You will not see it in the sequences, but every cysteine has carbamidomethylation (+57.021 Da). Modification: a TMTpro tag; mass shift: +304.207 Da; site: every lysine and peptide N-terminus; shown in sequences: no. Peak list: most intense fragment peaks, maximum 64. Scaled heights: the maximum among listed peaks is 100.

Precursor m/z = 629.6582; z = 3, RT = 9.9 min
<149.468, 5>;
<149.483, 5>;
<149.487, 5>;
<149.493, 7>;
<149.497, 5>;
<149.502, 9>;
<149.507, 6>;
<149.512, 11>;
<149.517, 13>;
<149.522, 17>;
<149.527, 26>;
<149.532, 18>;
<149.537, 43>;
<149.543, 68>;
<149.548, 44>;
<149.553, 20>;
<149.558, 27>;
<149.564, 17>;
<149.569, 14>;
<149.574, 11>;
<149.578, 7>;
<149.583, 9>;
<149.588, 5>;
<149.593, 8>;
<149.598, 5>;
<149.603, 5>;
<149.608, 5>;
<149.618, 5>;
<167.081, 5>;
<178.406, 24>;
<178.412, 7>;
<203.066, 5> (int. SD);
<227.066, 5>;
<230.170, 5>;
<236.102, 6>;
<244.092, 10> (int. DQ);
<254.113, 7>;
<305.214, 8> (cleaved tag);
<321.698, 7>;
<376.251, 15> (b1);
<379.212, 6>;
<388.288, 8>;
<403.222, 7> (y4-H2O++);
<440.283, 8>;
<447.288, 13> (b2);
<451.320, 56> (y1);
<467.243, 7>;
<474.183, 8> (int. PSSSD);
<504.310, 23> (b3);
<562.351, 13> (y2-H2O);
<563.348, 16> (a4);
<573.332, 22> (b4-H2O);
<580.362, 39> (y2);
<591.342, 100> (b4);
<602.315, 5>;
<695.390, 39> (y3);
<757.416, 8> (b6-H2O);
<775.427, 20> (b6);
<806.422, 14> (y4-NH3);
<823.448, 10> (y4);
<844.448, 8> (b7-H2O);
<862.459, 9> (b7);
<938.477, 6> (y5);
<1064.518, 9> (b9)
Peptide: AAGSPSSSDQDEK
Estimated probability: 99%
Modifications: only the fixed ones | Molecular formula: C65[13C]14H129N17[15N]4O31 | Intensity explained: 47% | Backbone bonds with an ion: 11 of 12 | Order taken from the database: P5-S6

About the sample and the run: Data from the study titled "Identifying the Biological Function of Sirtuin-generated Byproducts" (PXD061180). Sample from Homo sapiens. Conditions of this sample: strain: HCT116; material: cell lysate; extract: soluble fraction after 48-58 °C heat gradient; multiplexed treatments: water control, O-acetyl-ADP-ribose, ADP-ribose, nicotinamide, NAD, AMP (1 mM each). The protein sample was treated with trypsin for digestion. For these measurements the instrument was Orbitrap Fusion Lumos and fragmentation was done by HCD.